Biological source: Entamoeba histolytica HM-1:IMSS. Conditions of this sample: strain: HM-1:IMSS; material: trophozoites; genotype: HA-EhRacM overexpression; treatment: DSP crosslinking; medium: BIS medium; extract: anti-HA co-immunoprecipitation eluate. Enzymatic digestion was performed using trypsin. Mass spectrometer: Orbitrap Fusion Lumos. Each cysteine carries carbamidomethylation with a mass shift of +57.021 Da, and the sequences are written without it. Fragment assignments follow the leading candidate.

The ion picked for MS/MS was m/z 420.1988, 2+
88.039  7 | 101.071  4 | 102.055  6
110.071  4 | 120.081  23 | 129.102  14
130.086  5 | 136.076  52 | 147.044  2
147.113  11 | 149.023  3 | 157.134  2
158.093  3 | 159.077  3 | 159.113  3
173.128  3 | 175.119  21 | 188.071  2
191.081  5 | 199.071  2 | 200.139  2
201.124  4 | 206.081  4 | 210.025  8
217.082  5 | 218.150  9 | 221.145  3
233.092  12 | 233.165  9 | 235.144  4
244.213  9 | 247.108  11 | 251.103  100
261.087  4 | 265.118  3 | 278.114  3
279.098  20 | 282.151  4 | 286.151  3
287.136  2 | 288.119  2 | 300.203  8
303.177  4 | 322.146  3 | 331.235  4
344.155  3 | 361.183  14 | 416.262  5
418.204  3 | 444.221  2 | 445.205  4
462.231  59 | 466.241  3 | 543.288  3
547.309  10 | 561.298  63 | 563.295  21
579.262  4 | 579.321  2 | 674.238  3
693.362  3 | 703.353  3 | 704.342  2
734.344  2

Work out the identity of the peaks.
* 175.119 = y1
* 361.183 = y3
* 462.231 = y4
* 561.298 = y5
* 279.098 = b2
* 158.093 = y1-NH3
* 286.151 = y2-H2O
* 287.136 = y2-NH3
* 344.155 = y3-NH3
* 444.221 = y4-H2O
* 445.205 = y4-NH3
* 543.288 = y5-H2O
* 261.087 = b2-H2O
* 88.039 = a1
* 251.103 = a2
* 159.077 = internal TG
* 173.128 = internal VT-CO
* 201.124 = internal VT
* 288.119 = internal TGE
* 102.055 = Imm-E
* 136.076 = Imm-Y

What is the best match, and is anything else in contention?
- DYVTGER 99%

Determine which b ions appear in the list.
b2.

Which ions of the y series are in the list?
y1, y3, y4 and y5.

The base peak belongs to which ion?
That peak, m/z 251.103, is a2: the first 2 residues (DY), charge 1+, minus CO.